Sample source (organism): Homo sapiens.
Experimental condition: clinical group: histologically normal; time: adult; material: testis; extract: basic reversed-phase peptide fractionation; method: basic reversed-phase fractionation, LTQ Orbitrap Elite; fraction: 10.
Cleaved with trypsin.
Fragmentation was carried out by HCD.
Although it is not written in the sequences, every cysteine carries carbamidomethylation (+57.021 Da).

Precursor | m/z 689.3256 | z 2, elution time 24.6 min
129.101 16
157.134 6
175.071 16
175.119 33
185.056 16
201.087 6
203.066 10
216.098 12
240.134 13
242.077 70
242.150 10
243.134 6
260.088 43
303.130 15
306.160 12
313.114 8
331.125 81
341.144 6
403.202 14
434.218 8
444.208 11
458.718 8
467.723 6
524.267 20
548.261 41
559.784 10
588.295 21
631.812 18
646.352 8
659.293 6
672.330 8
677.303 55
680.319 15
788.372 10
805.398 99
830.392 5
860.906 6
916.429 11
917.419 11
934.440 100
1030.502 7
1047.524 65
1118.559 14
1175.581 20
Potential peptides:
1. N(+0.98)SGALEKENQMR: 0.99
Mods: deamidation on N1
Theoretical neutral mass: 1376.6354 Da
Mass error: +0.9 ppm
Matched intensity: 93%
Backbone bonds with an ion: 11 of 11
Source protein: Heme oxygenase 2 (HMOX2, P30519)
Position in protein: 18-29
Taxon: Homo sapiens
Neutral mass: 1376.637 Da
Peak labels: 934.440 is y7; 805.398 is y6; 331.125 is b4; 242.077 is b3-18; 1047.524 is y8; 677.303 is y5; 260.088 is b3; 548.261 is y4; 175.119 is y1; 588.295 is y10(2+); 524.267 is y8(2+); 1175.581 is y10; 631.812 is y11(2+); 185.056 is b2-18; 175.071 is a2; 303.130 is a4; 680.319 is prec-18(2+); 1118.559 is y9; 403.202 is y6(2+); 216.098 is SGA internal; 306.160 is y2; 916.429 is y7-18; 444.208 is b5; 917.419 is y7-17; 242.150 is GAL internal; 203.066 is b2; 559.784 is y9(2+); 788.372 is y6-17; 458.718 is y7-18(2+); 434.218 is y3; 313.114 is b4-18; 1030.502 is y8-17; 467.723 is y7(2+); 243.134 is LE internal; 659.293 is y5-18; 830.392 is b8